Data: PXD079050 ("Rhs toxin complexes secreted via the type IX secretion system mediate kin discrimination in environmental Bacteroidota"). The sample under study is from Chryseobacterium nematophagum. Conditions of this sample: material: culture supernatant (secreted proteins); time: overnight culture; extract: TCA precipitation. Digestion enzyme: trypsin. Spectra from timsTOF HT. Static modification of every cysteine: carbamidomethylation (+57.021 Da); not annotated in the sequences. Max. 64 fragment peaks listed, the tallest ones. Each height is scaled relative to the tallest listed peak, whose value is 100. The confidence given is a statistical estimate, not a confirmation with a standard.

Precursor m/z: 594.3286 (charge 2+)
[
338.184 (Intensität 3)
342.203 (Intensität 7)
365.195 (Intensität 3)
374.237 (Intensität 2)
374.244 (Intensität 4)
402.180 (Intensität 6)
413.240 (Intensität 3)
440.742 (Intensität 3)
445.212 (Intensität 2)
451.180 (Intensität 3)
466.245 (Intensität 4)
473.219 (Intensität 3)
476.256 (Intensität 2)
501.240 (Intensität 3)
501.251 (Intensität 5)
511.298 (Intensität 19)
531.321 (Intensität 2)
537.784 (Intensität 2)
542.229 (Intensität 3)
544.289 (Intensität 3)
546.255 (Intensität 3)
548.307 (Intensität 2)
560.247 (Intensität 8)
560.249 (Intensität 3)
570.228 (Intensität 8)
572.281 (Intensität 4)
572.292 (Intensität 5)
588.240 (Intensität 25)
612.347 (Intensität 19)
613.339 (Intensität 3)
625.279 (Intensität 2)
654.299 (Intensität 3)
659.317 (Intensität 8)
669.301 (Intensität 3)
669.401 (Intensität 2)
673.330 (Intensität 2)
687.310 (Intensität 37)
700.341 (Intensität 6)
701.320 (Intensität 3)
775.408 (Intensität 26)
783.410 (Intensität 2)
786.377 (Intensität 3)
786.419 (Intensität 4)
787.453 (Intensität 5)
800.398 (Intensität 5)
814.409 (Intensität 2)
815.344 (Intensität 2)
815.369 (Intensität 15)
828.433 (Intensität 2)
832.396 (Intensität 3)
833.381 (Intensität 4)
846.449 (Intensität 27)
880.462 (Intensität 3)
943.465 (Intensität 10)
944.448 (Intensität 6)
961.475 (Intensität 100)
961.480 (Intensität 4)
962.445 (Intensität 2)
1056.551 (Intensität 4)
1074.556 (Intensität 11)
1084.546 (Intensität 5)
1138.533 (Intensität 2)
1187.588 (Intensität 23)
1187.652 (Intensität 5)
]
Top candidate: LIDAYTHVQK
Estimated confidence: 0.99
Competing matches: none close
PTMs: none; Calculated monoisotopic mass: 1186.6346 Da; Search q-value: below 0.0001; Measured neutral mass: 1186.643 Da; Order not shown by the fragments: V8-K10
Assigned peaks:
374.237,y3
511.298,y4
612.347,y5
775.408,y6
846.449,y7
961.475,y8
1074.556,y9
537.784,y9^2
342.203,b3
413.240,b4
814.409,b7
828.433,y7-H2O
943.465,y8-H2O
944.448,y8-NH3
1056.551,y9-H2O
786.419,a7
338.184,int. THV
365.195,int. HVQ
402.180,int. YTH
451.180,int. DAYT
466.245,int. THVQ